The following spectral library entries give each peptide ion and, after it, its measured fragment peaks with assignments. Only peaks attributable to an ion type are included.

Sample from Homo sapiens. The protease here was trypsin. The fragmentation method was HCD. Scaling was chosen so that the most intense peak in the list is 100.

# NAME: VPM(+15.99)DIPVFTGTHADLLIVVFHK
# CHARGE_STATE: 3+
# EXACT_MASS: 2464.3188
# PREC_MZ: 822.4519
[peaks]
110.073,51% "immonium H" / 120.082,15% "immonium F" / 169.135,28% "a2" /
197.130,21% "b2" / 245.098,23% "int(PM(+15.99))" / 266.163,22% "y2-H2O" /
284.174,40% "y2" / 285.137,14% "int(FH)" / 360.125,46% "int(PM(+15.99)D)" /
376.157,19% "int(M(+15.99)DI)" / 395.195,10% "b4-CH4SO" / 431.243,29% "y3" /
459.194,26% "b4" / 473.210,54% "int(PM(+15.99)DI)" / 508.282,8% "b5-CH4SO" /
530.314,18% "y4" / 544.285,28% "a5" / 572.279,32% "b5" /
629.383,18% "y5" / 646.385,11% "y11 2+" / 742.473,15% "y6" /
789.432,61% "y21 3+" / 849.476,13% "y15 2+" / 849.980,15% "y15 2+ M+1" /
918.990,13% "b17 2+" / 938.536,15% "y17-H2O 2+" / 939.037,20% "y17-H2O 2+ M+1" /
947.541,100% "y17 2+" / 1004.084,9% "y18 2+" / 1061.600,11% "y19 2+" /
1062.097,20% "y19 2+ M+1" / 1083.664,18% "y9" / 1135.115,9% "y20 2+" /
1154.710,20% "y10" / 1291.762,10% "y11"
Assignment confidence: confident, 99%

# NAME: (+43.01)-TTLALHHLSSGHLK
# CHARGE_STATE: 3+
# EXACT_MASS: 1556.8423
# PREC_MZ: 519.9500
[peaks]
129.102,14% "y1-H2O" / 130.086,19% "y1-NH3" / 145.061,14% "b1" /
147.112,15% "y1" / 228.098,36% "b2-H2O" / 251.149,27% "int(LH)" /
260.197,17% "y2" / 286.176,9% "int(TLA)" / 322.187,13% "int(ALH)" /
359.193,8% "b3" / 439.744,28% "y8 2+" / 508.273,59% "y9 2+" /
541.308,10% "y5" / 564.817,29% "y10 2+" / 600.335,100% "y11 2+" /
628.340,48% "y6" / 647.867,8% "y12-H2O 2+" / 656.877,87% "y12 2+" /
698.397,9% "y13-H2O 2+" / 707.402,64% "y13 2+" / 741.425,48% "y7" /
878.482,66% "y8" / 1015.542,17% "y9"
Assignment confidence: probable, 90%